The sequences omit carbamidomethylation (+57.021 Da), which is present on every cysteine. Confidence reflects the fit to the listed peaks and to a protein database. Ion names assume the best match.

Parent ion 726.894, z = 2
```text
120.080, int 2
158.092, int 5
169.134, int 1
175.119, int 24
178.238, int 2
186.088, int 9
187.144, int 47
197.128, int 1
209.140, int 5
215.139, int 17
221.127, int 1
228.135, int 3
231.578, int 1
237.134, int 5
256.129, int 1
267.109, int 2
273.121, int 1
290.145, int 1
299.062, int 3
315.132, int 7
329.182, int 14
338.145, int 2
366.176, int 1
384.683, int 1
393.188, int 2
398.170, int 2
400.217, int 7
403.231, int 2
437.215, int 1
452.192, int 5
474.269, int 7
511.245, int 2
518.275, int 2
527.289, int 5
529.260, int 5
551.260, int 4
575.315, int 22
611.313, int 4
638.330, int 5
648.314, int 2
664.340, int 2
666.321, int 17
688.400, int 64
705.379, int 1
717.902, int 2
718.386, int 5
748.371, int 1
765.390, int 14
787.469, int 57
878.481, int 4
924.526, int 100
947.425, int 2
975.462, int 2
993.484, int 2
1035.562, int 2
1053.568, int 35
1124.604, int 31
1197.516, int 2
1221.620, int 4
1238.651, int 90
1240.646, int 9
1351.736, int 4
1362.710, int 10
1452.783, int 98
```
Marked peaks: 175.119 [y1 +R] | 290.145 [y2 +D] | 403.231 [y3 +L] | 474.269 [y4 +A] | 575.315 [y5 +T] | 688.400 [y6 +L] | 787.469 [y7 +V] | 924.526 [y8 +H] | 1053.568 [y9 +E] | 527.289 [y9++] | 1124.604 [y10 +A] | 1238.651 [y11 +N] | 1351.736 [y12 +I] | 215.139 [b2 +TI] | 329.182 [b3 +N] | 400.217 [b4 +A] | 529.260 [b5 +E] | 666.321 [b6 +H] | 765.390 [b7 +V] | 878.481 [b8 +L] | 158.092 [y1-NH3] | 273.121 [y2-NH3] | 1035.562 [y9-H2O] | 1221.620 [y11-NH3] | 611.313 [y11-NH3++] | 197.128 [b2-H2O] | 648.314 [b6-H2O] | 187.144 [a2] | 638.330 [a6] | 718.386 [prec-NH3++] | 1452.783 [prec] | 186.088 [int. NA] | 209.140 [int. HV-CO] | 228.135 [int. IN] | 237.134 [int. HV] | 267.109 [int. EH] | 315.132 [int. NAE] | 338.145 [int. AEH] | 366.176 [int. EHV] | 437.215 [int. AEHV] | 452.192 [int. NAEH]
Matches:
* TINAEHVLTALDR: 99%
Elemental formula: C62H105N19O21 | Matched intensity: 93% | Bond coverage: 12 of 12 | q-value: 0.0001

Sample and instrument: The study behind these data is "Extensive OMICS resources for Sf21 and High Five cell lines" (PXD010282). The study's record names Spodoptera frugiperda and Trichoplusia ni. Sample conditions: strain: High Five; material: cells; extract: tryptic peptides, high pH reversed-phase prefractionated; method: MaxQuant Andromeda peak list, HCD FTMS. Cleaved with trypsin. The peak lists were processed by MaxQuant, which moves fragments of known charge to their 1+ m/z.